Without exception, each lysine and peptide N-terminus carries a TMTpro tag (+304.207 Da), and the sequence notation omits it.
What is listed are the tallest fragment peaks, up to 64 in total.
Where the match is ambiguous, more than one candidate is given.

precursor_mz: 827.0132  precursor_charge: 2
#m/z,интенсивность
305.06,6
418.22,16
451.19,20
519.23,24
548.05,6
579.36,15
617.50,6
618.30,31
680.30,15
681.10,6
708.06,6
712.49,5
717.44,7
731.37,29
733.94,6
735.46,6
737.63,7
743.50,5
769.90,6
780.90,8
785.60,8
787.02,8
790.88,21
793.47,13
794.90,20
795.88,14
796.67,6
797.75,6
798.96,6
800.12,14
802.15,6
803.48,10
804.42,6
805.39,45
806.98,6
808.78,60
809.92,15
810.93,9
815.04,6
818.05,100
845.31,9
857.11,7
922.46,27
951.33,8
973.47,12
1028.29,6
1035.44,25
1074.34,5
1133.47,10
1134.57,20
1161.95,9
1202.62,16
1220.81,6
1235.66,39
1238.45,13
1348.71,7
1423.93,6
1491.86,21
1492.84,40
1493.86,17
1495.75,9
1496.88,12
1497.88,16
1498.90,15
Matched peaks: b1 (418.22), y1 (451.19), b2 (519.23), y2 (579.36), b3 (618.30), y3 (680.30), b4 (731.37), precursor-H2O²⁺ (818.05), b5 (845.31), y5 (922.46), b6 (973.47), y6 (1035.44), y7 (1134.57), b8 (1202.62), y8 (1235.66)
Possible peptides:
  LTVINQTQK, 99%
PTMs: only the fixed ones | Chemical formula: C61[13C]14H131N15[15N]4O21 | Calculated mass: 1652.0118 Da | Mass error: +0.0 ppm | Intensity explained: 41% | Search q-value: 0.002 | Observed mass: 1652.012 Da

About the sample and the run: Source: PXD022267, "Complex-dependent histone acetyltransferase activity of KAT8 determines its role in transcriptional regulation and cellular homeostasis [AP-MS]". The sample is from Homo sapiens. Experimental condition: strain: THP-1; material: cells, anti-FLAG immunoprecipitate; treatment: anti-FLAG pull-down; mixed bait: parental, FLAG-KANSL2, FLAG-KANSL3, FLAG-KAT8. The protease used was trypsin. Note that the data were acquired on Orbitrap Fusion Lumos with CID fragmentation. Fragment tolerance: 0.5 m/z.